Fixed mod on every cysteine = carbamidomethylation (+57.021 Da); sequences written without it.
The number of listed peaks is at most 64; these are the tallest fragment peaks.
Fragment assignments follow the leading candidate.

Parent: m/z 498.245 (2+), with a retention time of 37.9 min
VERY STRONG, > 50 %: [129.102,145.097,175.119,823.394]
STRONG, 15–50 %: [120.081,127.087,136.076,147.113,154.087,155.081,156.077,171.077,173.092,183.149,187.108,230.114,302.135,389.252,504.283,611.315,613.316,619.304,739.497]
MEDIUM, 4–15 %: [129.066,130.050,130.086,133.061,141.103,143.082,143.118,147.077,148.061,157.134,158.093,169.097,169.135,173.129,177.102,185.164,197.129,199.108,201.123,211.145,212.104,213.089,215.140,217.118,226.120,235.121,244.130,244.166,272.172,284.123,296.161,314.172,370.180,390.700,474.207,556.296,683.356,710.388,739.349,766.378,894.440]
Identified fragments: [(175.119, "y(1)"), (389.252, "y(3)"), (504.283, "y(4)"), (619.304, "y(5)"), (766.378, "y(6)"), (823.394, "y(7)"), (894.440, "y(8)"), (173.092, "b(2)"), (230.114, "b(3)"), (158.093, "y(1)-NH3"), (244.130, "y(4)-NH3++"), (155.081, "b(2)-H2O"), (212.104, "b(3)-H2O"), (474.207, "b(5)-H2O"), (145.097, "a(2)"), (129.066, "AG internal"), (197.129, "TI-H2O internal"), (215.140, "TI internal"), (120.081, "F immonium")]
Peptide: TAGFDDTIR (almost certain)
Mods: none | Theoretical neutral mass: 994.4720 Da | Bond coverage: 7 of 8 | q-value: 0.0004 | Precursor neutral mass: 994.475 Da | Stretches of unproven order: T7-I8

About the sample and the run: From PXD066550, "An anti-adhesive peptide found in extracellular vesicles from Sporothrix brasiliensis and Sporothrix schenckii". Species sampled: Sporothrix sp. Extracellular vesicles were isolated from two sporotrichosis agents, Sporothrix brasiliensis and Sporothrix schenckii, grown on solid medium, and their protein cargo was characterised by label-free proteomics to find shared and species-specific components. Three biological replicates per species were run, mostly in technical duplicate. Protease for the digest: trypsin. The peptide ions were fragmented by HCD; the mass spectrometer was Orbitrap Exploris 480.